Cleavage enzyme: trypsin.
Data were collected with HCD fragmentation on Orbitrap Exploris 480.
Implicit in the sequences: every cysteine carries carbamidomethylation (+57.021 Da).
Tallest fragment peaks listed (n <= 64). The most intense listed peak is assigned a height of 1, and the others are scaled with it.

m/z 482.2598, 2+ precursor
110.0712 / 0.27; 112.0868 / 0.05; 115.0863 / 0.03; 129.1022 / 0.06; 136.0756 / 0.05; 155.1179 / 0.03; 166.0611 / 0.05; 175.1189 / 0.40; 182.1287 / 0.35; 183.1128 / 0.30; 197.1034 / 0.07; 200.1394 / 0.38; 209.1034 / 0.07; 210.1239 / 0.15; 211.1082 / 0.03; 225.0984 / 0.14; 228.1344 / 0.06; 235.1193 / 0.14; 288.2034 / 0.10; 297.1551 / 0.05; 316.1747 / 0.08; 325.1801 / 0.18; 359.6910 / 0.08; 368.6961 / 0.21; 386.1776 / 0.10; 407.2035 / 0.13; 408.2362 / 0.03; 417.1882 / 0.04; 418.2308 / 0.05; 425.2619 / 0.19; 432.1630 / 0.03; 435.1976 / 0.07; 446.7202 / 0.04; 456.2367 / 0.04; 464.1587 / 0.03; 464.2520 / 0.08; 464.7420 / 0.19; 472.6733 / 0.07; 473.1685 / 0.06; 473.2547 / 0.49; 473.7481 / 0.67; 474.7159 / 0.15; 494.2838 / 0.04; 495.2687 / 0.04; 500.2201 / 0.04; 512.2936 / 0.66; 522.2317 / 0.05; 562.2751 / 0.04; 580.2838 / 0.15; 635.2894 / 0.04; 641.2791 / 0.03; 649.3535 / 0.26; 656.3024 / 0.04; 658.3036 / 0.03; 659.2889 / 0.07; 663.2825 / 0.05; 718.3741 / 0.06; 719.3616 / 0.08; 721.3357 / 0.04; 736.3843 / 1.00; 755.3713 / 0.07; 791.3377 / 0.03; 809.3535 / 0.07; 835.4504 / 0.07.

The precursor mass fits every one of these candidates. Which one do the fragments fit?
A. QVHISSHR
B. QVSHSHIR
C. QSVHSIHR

Final answer: B, QVSHSHIR.

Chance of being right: 99%
What each peak is: 110.0712 (imm H) | 112.0868 (imm R-NH3) | 175.1189 (y1) | 197.1034 (int(SH-CO)) | 200.1394 (a2) | 210.1239 (b2-H2O) | 211.1082 (b2-NH3) | 225.0984 (int(SH)) | 228.1344 (b2) | 288.2034 (y2) | 297.1551 (b3-H2O) | 316.1747 (y5-H2O 2+) | 325.1801 (y5 2+) | 359.6910 (y6-H2O 2+) | 368.6961 (y6 2+) | 408.2362 (y3-NH3) | 418.2308 (y7 2+) | 425.2619 (y3) | 435.1976 (b4-NH3) | 473.2547 (prec-H2O 2+) | 473.7481 (prec-NH3 2+) | 494.2838 (y4-H2O) | 495.2687 (y4-NH3) | 512.2936 (y4) | 522.2317 (b5-NH3) | 649.3535 (y5) | 658.3036 (b6-H2O) | 659.2889 (b6-NH3) | 718.3741 (y6-H2O) | 719.3616 (y6-NH3) | 736.3843 (y6) | 835.4504 (y7)